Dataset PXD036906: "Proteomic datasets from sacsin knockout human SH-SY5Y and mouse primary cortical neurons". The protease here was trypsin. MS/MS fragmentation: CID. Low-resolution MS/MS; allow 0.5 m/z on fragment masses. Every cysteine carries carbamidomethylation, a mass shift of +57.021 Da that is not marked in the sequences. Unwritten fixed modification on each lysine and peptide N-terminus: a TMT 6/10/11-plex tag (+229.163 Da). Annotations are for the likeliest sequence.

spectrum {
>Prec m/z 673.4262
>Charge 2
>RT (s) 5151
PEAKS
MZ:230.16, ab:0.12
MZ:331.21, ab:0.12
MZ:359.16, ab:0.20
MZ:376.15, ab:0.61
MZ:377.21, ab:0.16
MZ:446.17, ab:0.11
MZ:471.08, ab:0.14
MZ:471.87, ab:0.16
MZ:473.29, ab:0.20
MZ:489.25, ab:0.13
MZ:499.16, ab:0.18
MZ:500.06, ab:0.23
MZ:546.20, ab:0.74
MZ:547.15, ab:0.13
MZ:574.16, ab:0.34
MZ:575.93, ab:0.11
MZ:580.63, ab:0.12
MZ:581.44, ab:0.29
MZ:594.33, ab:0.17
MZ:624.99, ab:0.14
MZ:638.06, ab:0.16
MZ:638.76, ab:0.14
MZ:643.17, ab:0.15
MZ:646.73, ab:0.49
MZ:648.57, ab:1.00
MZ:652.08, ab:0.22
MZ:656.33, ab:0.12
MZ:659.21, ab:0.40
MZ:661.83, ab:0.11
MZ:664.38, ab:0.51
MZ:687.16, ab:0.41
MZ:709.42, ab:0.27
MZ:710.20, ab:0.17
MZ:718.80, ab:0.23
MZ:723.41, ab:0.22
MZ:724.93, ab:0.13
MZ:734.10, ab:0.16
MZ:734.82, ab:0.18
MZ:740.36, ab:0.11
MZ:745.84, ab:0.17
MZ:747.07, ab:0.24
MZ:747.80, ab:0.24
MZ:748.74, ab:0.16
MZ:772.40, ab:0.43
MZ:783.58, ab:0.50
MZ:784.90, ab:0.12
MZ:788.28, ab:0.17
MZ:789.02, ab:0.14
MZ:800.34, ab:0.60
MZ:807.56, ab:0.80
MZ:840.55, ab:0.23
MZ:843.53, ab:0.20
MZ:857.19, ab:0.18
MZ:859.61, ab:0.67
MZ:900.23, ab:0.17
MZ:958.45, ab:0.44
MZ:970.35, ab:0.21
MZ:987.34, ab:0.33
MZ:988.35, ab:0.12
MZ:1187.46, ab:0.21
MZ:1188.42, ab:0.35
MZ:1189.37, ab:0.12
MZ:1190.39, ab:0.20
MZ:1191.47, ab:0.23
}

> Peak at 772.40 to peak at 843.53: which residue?
The difference is 71.13, which corresponds to alanine (A), residue mass 71.04.

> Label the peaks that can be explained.
* 546.20 = y(3)+
* 376.15 = y(1)+
* 800.34 = b(6)+
* 664.38 = p-H2O++
* 772.40 = y(5)+
* 687.16 = b(5)+
* 659.21 = y(4)+
* 574.16 = b(4)+
* 987.34 = y(8)+
* 970.35 = b(8)+
* 359.16 = b(1)+
* 843.53 = y(6)+
* 377.21 = y(1)+ 13C
* 489.25 = y(2)+
* 547.15 = y(3)+ 13C
* 988.35 = y(8)+ 13C
* 446.17 = b(2)+

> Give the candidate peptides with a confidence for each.
* ESGALLGLK [99%]

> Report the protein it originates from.
Regulating synaptic membrane exocytosis protein 1 (Rims1, Q99NE5), residues 446 to 454.

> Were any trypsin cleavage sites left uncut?
None were missed.

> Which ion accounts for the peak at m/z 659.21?
m/z 659.21: y(4)+, the last 4 residues (LGLK), charge 1+.

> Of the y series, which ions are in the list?
y1, y2, y3, y4, y5, y6 and y8.